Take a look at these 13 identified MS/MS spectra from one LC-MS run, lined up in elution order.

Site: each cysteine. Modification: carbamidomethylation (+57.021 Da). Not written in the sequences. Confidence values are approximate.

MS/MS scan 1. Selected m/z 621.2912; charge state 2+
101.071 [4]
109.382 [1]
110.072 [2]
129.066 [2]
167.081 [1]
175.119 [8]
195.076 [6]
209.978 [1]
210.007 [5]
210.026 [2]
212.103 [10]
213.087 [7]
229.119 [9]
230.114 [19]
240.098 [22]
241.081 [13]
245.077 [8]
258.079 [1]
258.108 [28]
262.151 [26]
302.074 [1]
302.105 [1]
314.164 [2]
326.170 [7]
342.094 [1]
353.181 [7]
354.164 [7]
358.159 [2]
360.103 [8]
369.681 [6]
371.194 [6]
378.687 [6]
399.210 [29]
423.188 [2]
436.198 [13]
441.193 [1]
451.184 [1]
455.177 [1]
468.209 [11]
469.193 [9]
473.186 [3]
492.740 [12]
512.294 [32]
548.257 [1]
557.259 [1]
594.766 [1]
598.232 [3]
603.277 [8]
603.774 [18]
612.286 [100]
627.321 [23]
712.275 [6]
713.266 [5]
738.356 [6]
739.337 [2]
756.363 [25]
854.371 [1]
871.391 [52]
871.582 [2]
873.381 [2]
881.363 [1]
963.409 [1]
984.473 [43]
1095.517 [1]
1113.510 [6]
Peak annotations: 175.119 = y1; 262.151 = y2; 399.210 = y3; 512.294 = y4; 627.321 = y5; 314.164 = y5^2; 756.363 = y6; 378.687 = y6^2; 871.391 = y7; 436.198 = y7^2; 984.473 = y8; 492.740 = y8^2; 1113.510 = y9; 557.259 = y9^2; 258.108 = b2; 371.194 = b3; 738.356 = y6-H2O; 739.337 = y6-NH3; 369.681 = y6-H2O^2; 854.371 = y7-NH3; 1095.517 = y9-H2O; 548.257 = y9-H2O^2; 240.098 = b2-H2O; 241.081 = b2-NH3; 353.181 = b3-H2O; 354.164 = b3-NH3; 468.209 = b4-H2O; 469.193 = b4-NH3; 598.232 = b5-NH3; 712.275 = b6-H2O; 713.266 = b6-NH3; 963.409 = b8-NH3; 101.071 = a1; 230.114 = a2; 612.286 = p-H2O^2; 229.119 = int ID; 245.077 = int DE; 342.094 = int DED-H2O; 358.159 = int EID; 360.103 = int DED; 473.186 = int IDED; 110.072 = immonium H
Candidate: QEIDEDLHSR
Match probability: 99%

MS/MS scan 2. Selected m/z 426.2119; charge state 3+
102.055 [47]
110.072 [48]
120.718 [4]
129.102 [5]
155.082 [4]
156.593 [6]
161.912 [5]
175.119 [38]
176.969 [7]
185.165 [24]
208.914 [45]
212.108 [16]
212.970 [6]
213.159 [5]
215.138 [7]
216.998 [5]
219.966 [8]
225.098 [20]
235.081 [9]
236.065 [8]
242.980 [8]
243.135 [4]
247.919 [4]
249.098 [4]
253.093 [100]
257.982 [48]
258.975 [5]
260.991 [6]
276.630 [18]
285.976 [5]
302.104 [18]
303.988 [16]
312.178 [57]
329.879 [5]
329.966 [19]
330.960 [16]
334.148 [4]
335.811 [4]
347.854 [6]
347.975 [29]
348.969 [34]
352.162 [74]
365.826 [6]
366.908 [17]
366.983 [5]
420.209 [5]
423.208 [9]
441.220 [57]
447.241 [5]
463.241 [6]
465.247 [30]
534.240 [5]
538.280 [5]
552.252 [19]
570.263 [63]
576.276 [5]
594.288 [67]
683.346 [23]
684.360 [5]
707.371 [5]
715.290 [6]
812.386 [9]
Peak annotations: 175.119 = y1; 312.178 = y2; 156.593 = y2^2; 441.220 = y3; 570.263 = y4; 683.346 = y5; 812.386 = y6; 463.241 = y7^2; 253.093 = b2; 352.162 = b3; 465.247 = b4; 594.288 = b5; 707.371 = b6; 423.208 = y3-H2O; 212.108 = y3-H2O^2; 552.252 = y4-H2O; 276.630 = y4-H2O^2; 235.081 = b2-H2O; 334.148 = b3-H2O; 447.241 = b4-H2O; 576.276 = b5-H2O; 225.098 = a2; 420.209 = p-H2O^3; 185.165 = int VI-CO; 213.159 = int VI; 215.138 = int IE-CO; 243.135 = int IE; 102.055 = immonium E; 110.072 = immonium H
Candidate: DHVIELEEHR
Match probability: 90%

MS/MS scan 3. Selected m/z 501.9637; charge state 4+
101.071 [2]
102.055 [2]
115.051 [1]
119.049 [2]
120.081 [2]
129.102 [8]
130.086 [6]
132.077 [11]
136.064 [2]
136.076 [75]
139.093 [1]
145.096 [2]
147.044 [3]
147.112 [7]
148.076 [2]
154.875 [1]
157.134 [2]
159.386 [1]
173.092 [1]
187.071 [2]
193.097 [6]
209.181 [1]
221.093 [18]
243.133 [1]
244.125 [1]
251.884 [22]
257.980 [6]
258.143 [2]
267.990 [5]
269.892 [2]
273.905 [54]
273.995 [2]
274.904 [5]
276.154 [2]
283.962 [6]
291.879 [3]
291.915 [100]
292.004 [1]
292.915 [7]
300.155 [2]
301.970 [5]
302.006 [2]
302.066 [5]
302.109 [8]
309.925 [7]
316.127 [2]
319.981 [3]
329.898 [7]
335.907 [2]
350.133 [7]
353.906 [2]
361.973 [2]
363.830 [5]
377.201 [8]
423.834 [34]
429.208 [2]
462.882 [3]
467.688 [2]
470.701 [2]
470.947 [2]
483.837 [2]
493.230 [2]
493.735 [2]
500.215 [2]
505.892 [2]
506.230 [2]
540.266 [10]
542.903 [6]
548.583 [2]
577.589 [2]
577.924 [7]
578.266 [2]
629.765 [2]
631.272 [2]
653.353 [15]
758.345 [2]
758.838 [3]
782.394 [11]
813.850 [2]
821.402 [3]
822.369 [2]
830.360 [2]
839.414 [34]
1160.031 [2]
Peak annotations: 147.112 = y1; 429.208 = y6^2; 493.735 = y7^2; 462.882 = y10^3; 758.345 = y11^2; 505.892 = y11^3; 822.369 = y12^2; 548.583 = y12^3; 577.589 = y13^3; 129.102 = y1-H2O; 130.086 = y1-NH3; 244.125 = y2-H2O; 839.414 = y6-H2O; 813.850 = y12-NH3^2; 101.071 = immonium Q; 102.055 = immonium E; 120.081 = immonium F; 136.076 = immonium Y; 506.230 = y11^3 isotope
Candidate: NCSQEERDEFERYDK
Match probability: 99%
Likely interfering peptide: YGELYTEK, charge 2, m/z 501.74; its peaks: 221.093 = b2; 276.154 = y2; 350.133 = b3; 377.201 = y3; 540.266 = y4; 653.353 = y5; 782.394 = y6

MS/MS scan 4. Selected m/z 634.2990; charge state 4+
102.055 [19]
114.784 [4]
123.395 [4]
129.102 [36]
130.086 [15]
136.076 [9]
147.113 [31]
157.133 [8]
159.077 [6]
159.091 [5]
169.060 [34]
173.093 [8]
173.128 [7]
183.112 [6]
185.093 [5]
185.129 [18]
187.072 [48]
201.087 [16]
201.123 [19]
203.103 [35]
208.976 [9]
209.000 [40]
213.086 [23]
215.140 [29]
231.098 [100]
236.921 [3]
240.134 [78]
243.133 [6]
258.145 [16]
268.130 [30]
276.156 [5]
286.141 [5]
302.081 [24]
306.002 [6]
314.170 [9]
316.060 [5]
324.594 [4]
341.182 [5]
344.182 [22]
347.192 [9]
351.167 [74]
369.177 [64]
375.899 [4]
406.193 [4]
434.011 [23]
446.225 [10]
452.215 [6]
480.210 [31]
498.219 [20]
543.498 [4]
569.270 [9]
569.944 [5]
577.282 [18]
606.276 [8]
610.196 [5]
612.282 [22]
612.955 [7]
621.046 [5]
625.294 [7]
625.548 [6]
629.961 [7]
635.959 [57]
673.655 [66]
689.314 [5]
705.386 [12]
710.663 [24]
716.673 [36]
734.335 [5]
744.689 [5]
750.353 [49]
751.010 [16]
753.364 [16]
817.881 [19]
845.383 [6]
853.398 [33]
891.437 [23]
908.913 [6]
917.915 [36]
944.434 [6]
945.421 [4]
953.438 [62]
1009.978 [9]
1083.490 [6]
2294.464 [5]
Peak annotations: 147.113 = y1; 276.156 = y2; 347.192 = y3; 577.282 = y5; 705.386 = y6; 891.437 = y8; 446.225 = y8^2; 689.314 = y12^2; 753.364 = y13^2; 817.881 = y14^2; 853.398 = y15^2; 569.270 = y15^3; 917.915 = y16^2; 612.282 = y16^3; 953.438 = y17^2; 635.959 = y17^3; 1009.978 = y18^2; 673.655 = y18^3; 716.673 = y19^3; 750.353 = y20^3; 187.072 = b2; 286.141 = b3; 129.102 = y1-H2O; 130.086 = y1-NH3; 344.182 = y6-H2O^2; 908.913 = y16-H2O^2; 944.434 = y17-H2O^2; 169.060 = b2-H2O; 268.130 = b3-H2O; 369.177 = b4-H2O; 498.219 = b5-H2O; 102.055 = a1; 159.077 = a2; 258.145 = a3; 157.133 = int IA-CO; 173.093 = int AE-CO; 173.128 = int VT-CO; 183.112 = int VT-H2O; 185.129 = int IA; 201.087 = int AE; 201.123 = int VT; 203.103 = int TE-CO; 213.086 = int TE-H2O; 215.140 = int EI-CO; 231.098 = int TE; 243.133 = int EI; 314.170 = int EIA
Candidate: EGVTEIAEAEKENNEGEKTEAEK
Match probability: 99%

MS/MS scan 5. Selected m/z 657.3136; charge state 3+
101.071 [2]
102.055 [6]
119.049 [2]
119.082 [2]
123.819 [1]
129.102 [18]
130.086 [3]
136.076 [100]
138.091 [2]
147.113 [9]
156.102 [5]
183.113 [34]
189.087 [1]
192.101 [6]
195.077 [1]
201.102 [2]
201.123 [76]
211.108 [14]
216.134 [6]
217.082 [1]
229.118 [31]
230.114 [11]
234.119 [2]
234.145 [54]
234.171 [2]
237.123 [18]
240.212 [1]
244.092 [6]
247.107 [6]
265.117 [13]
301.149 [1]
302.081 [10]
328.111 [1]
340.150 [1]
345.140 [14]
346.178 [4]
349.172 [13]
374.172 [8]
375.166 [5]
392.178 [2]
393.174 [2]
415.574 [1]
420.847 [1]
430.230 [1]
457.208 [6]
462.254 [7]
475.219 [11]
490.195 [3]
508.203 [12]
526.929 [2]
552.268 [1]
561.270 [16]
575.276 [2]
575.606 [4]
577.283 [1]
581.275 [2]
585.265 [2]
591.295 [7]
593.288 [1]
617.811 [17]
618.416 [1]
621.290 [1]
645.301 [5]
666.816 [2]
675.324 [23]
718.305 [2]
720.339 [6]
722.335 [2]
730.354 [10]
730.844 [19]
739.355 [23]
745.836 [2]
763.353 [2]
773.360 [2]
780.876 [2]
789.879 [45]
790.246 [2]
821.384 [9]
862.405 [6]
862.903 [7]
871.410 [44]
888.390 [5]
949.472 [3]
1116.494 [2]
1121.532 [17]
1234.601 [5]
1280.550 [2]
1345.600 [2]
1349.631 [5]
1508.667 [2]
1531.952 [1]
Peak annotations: 147.113 = y1; 234.145 = y2; 349.172 = y3; 462.254 = y4; 591.295 = y5; 720.339 = y6; 821.384 = y7; 949.472 = y8; 1121.532 = y10; 561.270 = y10^2; 1234.601 = y11; 617.811 = y11^2; 1349.631 = y12; 675.324 = y12^2; 739.355 = y13^2; 789.879 = y14^2; 871.410 = y15^2; 581.275 = y15^3; 229.118 = b2; 392.178 = b3; 621.290 = b5; 575.276 = b10^2; 1508.667 = b13; 129.102 = y1-H2O; 130.086 = y1-NH3; 216.134 = y2-H2O; 552.268 = y10-H2O^2; 666.816 = y12-NH3^2; 730.354 = y13-H2O^2; 730.844 = y13-NH3^2; 780.876 = y14-H2O^2; 862.405 = y15-H2O^2; 862.903 = y15-NH3^2; 211.108 = b2-H2O; 374.172 = b3-H2O; 475.219 = b4-H2O; 718.305 = b6-H2O; 745.836 = b13-H2O^2; 102.055 = a1; 201.123 = a2; 593.288 = a5; 230.114 = int TQ; 237.123 = int YT-CO; 244.092 = int QD; 247.107 = int YT-H2O; 265.117 = int YT; 301.149 = int GDK; 345.140 = int TQD; 375.166 = int YTQ-H2O; 393.174 = int YTQ; 508.203 = int YTQD; 101.071 = immonium Q; 136.076 = immonium Y
Candidate: EVYTQDIGDKTEEIDSK
Match probability: 99%

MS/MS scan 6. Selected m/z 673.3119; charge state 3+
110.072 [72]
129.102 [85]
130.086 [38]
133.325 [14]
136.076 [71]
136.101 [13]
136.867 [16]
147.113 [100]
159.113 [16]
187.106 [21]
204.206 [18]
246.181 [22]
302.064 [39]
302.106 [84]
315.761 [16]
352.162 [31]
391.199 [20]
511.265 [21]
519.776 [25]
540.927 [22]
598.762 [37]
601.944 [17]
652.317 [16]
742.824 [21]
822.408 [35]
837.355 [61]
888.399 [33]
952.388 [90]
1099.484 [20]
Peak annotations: 147.113 = y1; 246.181 = y2; 837.355 = y7; 952.388 = y8; 598.762 = y10^2; 601.944 = y15^3; 352.162 = b3; 822.408 = b7; 129.102 = y1-H2O; 130.086 = y1-NH3; 888.399 = y8-CH4SO; 187.106 = a2; 110.072 = immonium H
Candidate: VDHLKDNPFDM[+15.9949]DDDVVK
Match probability: 90%

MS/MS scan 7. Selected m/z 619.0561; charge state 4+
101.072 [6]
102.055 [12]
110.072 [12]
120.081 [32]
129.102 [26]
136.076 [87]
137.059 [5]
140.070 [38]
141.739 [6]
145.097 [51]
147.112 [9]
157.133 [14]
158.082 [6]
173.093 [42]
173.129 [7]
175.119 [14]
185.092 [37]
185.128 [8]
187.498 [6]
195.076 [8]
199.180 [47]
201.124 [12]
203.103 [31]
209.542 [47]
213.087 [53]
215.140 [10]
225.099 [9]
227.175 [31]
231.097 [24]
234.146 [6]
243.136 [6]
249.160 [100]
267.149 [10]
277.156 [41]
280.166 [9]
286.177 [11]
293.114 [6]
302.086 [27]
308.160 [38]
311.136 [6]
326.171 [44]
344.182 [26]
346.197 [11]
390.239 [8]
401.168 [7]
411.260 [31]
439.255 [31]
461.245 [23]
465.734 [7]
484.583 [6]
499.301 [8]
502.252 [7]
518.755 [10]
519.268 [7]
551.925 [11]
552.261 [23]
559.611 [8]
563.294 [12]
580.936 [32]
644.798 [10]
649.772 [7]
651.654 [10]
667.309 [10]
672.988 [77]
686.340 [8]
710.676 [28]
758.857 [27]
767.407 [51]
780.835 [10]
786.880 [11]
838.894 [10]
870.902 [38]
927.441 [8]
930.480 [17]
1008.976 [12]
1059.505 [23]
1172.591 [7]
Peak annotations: 175.119 = y1; 563.294 = y4; 346.197 = y5^2; 461.245 = y7^2; 518.755 = y8^2; 644.798 = y10^2; 758.857 = y12^2; 870.902 = y14^2; 580.936 = y14^3; 927.441 = y15^2; 1008.976 = y16^2; 672.988 = y16^3; 710.676 = y17^3; 1172.591 = y19^2; 231.097 = b2; 344.182 = b3; 551.925 = b14^3; 499.301 = y4-CH4SO; 213.087 = b2-H2O; 326.171 = b3-H2O; 439.255 = b4-H2O; 102.055 = a1; 203.103 = a2; 390.239 = int LIY; 101.072 = immonium Q; 110.072 = immonium H; 136.076 = immonium Y
Candidate: ETLIYLSHLDHDDTEKQM[+15.9949]LR
Match probability: 99%

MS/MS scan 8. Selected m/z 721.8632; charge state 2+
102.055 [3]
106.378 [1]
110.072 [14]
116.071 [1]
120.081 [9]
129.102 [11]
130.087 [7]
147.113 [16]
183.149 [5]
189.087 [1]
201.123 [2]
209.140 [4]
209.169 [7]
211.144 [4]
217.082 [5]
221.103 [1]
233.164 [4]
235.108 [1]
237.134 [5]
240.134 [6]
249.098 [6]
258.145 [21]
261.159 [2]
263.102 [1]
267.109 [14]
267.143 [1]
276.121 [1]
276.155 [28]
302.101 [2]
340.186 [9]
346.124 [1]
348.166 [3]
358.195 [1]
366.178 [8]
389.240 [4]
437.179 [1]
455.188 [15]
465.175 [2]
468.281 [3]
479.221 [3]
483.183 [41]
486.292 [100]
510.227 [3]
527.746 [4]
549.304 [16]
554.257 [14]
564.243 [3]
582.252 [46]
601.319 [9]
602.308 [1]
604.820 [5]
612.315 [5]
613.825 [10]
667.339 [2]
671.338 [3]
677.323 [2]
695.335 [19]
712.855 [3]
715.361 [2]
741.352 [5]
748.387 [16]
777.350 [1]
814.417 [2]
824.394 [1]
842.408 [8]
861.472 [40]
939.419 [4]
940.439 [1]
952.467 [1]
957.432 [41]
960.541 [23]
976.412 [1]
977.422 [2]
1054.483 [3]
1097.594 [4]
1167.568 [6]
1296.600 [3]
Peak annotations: 147.113 = y1; 276.155 = y2; 389.240 = y3; 486.292 = y4; 601.319 = y5; 748.387 = y6; 861.472 = y7; 960.541 = y8; 1097.594 = y9; 549.304 = y9^2; 613.825 = y10^2; 671.338 = y11^2; 217.082 = b2; 346.124 = b3; 483.183 = b4; 582.252 = b5; 695.335 = b6; 842.408 = b7; 957.432 = b8; 479.221 = b8^2; 1054.483 = b9; 527.746 = b9^2; 1167.568 = b10; 1296.600 = b11; 129.102 = y1-H2O; 130.087 = y1-NH3; 258.145 = y2-H2O; 468.281 = y4-H2O; 604.820 = y10-H2O^2; 465.175 = b4-H2O; 564.243 = b5-H2O; 677.323 = b6-H2O; 824.394 = b7-H2O; 939.419 = b8-H2O; 189.087 = a2; 455.188 = a4; 554.257 = a5; 667.339 = a6; 712.855 = p-H2O^2; 183.149 = int PI-CO; 209.140 = int HV-CO; 211.144 = int PI; 233.164 = int LF-CO; 235.108 = int FD-CO; 237.134 = int HV; 249.098 = int EH-H2O; 261.159 = int LF; 263.102 = int FD; 267.109 = int EH; 340.186 = int PIE; 348.166 = int EHV-H2O; 366.178 = int EHV; 102.055 = immonium E; 110.072 = immonium H; 120.081 = immonium F
Candidate: TDEHVLFDPIEK
Match probability: 99%

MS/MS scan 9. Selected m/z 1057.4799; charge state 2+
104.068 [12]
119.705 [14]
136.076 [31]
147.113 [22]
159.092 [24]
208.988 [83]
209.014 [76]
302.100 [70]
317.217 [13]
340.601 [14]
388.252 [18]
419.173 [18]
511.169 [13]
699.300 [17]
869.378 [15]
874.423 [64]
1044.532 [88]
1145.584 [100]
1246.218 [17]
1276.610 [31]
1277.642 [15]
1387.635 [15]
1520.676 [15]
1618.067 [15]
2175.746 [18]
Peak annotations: 147.113 = y1; 317.217 = y3; 388.252 = y4; 874.423 = y9; 1044.532 = y11; 1145.584 = y12; 1276.610 = y13; 1387.635 = y14-NH3; 419.173 = b3-H2O; 302.100 = int DDA; 136.076 = immonium Y; 159.092 = immonium W
Candidate: WSYGTDQMTGIDDANAAAVK
Match probability: 90%

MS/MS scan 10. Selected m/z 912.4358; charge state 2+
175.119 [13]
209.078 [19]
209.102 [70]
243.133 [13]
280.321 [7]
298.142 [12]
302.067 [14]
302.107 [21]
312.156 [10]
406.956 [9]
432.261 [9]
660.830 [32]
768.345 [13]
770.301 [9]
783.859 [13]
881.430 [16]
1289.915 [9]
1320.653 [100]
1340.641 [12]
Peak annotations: 175.119 = y1; 768.345 = y6; 881.430 = y7; 1320.653 = y12; 660.830 = y12^2; 243.133 = b2; 312.156 = b3-H2O
Candidate: ELSSSPGGDILESDYVR
Match probability: 90%

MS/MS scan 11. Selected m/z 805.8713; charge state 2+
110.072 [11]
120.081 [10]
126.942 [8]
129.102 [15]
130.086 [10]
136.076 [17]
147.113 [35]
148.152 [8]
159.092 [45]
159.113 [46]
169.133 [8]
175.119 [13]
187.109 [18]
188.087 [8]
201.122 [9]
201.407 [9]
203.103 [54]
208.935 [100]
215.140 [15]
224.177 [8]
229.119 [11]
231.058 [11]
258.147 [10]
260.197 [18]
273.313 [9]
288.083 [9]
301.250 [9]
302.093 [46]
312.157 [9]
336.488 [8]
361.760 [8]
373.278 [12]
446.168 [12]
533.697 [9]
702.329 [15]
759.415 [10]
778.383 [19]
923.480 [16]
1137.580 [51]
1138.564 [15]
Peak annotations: 147.113 = y1; 260.197 = y2; 373.278 = y3; 1137.580 = y10; 231.058 = b2; 288.083 = b3; 129.102 = y1-H2O; 130.086 = y1-NH3; 446.168 = int DGWS; 159.092 = immonium W
Candidate: DDGWSENM[+15.9949]SSLLLK
Match probability: 90%

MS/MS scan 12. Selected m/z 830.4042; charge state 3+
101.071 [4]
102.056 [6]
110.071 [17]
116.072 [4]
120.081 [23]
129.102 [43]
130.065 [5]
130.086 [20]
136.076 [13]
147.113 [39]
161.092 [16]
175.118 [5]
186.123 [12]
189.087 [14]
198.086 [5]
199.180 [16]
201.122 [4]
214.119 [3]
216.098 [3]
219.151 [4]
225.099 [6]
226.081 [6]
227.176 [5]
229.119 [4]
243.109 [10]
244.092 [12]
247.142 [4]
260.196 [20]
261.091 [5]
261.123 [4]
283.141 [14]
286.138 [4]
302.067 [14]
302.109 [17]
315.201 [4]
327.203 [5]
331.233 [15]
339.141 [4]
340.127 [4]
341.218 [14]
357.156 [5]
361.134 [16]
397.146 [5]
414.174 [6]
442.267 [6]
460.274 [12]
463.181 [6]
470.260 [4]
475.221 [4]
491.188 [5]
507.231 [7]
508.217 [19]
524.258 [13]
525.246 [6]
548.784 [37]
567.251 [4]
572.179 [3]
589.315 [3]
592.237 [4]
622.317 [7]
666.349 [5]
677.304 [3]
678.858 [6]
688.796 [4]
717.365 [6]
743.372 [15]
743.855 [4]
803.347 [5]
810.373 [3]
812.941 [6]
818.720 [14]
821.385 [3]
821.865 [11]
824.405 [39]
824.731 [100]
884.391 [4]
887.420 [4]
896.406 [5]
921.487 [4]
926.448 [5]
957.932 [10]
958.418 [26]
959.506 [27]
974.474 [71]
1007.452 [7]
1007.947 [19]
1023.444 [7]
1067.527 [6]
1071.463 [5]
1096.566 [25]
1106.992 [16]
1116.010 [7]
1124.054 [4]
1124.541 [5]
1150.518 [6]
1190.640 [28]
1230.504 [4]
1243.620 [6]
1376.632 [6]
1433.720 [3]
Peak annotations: 147.113 = y1; 260.196 = y2; 331.233 = y3; 460.274 = y4; 589.315 = y5; 717.365 = y6; 959.506 = y8; 1096.566 = y9; 548.784 = y9^2; 1243.620 = y10; 622.317 = y10^2; 678.858 = y11^2; 743.372 = y12^2; 974.474 = y16^2; 1124.054 = y19^2; 243.109 = b2; 357.156 = b3; 414.174 = b4; 567.251 = b10^2; 129.102 = y1-H2O; 130.086 = y1-NH3; 442.267 = y4-H2O; 225.099 = b2-H2O; 226.081 = b2-NH3; 339.141 = b3-H2O; 340.127 = b3-NH3; 397.146 = b4-NH3; 524.258 = b5-H2O; 525.246 = b5-NH3; 1376.632 = b12-NH3; 688.796 = b12-NH3^2; 821.865 = b14-NH3^2; 1071.463 = b18-NH3^2; 1106.992 = b19-NH3^2; 101.071 = a1; 824.405 = p-H2O^3; 824.731 = p-NH3^3; 186.123 = int GK; 261.123 = int PY; 463.181 = int PYSD; 102.056 = immonium E; 110.071 = immonium H; 120.081 = immonium F; 136.076 = immonium Y
Candidate: QNNGKPYSDELFHELQEEAIK
Match probability: 99%

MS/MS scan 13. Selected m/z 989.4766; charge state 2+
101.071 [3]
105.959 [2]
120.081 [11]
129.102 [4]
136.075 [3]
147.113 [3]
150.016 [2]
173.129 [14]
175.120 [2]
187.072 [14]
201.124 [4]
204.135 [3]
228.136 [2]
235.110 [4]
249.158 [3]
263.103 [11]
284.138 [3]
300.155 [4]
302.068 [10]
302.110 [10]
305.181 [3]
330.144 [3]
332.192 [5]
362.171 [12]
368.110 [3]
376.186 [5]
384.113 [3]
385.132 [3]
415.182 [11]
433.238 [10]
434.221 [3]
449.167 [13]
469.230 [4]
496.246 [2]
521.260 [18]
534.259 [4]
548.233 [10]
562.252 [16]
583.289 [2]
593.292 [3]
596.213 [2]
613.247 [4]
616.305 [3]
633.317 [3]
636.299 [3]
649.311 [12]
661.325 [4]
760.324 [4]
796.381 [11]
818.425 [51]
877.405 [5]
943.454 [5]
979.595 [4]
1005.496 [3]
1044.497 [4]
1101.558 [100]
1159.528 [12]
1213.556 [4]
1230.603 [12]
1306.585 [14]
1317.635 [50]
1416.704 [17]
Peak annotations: 147.113 = y1; 305.181 = y3; 434.221 = y4; 521.260 = y5; 818.425 = y8; 1101.558 = y10; 1230.603 = y11; 1317.635 = y12; 1416.704 = y13; 187.072 = b2; 300.155 = b3; 415.182 = b4; 562.252 = b5; 661.325 = b6; 877.405 = b8; 129.102 = y1-H2O; 201.124 = y2-NH3; 534.259 = a5; 235.110 = int DF-CO; 263.103 = int DF; 284.138 = int PW; 362.171 = int DFV; 376.186 = int IDF; 120.081 = immonium F
Candidate: GEIDFVSEPWPSISESAK
Match probability: 99%

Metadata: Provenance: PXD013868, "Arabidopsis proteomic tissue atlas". The sample analysed here came from Arabidopsis thaliana. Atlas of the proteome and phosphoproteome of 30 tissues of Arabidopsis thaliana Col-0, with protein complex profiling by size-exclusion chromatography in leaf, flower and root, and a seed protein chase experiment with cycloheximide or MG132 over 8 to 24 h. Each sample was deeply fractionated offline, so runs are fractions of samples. The sample: strain: Columbia-0; genotype: wild type. Proteins were cut into peptides with trypsin. Measured on Q Exactive HF (HCD).